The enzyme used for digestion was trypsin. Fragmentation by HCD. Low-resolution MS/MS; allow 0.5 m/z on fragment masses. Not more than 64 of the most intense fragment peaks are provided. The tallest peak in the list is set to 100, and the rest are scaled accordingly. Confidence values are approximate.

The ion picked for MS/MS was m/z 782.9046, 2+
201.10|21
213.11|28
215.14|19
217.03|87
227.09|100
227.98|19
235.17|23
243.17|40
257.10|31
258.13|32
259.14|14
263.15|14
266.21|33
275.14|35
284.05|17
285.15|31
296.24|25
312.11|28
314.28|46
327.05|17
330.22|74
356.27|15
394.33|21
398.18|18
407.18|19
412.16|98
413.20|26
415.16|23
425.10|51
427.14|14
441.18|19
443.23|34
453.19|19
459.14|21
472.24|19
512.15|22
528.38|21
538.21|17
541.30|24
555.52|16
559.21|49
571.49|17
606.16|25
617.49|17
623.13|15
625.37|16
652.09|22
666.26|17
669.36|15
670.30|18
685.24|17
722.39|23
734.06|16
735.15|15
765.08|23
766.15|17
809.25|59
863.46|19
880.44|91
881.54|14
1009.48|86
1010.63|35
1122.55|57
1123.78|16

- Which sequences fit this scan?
  1. LISELEASYFHQK (prob. 0.99)

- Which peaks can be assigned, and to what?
  275.14: y2, 412.16: y3, 559.21: y4, 722.39: y5, 809.25: y6, 880.44: y7, 1009.48: y8, 1122.55: y9, 227.09: b2, 314.28: b3, 443.23: b4, 685.24: b6, 257.10: y2-H2O, 258.13: y2-NH3, 541.30: y4-H2O, 296.24: b3-H2O, 538.21: b5-H2O, 415.16: a4, 528.38: a5, 413.20: y3 iso1, 881.54: y7 iso1, 1010.63: y8 iso1

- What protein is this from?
  Sporulation protein cse15 (cse15, O31700), residues 28 to 40.

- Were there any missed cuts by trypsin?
  There are none.

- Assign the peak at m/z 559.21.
  The ion y4 accounts for m/z 559.21: the last 4 residues (FHQK), charge 1+.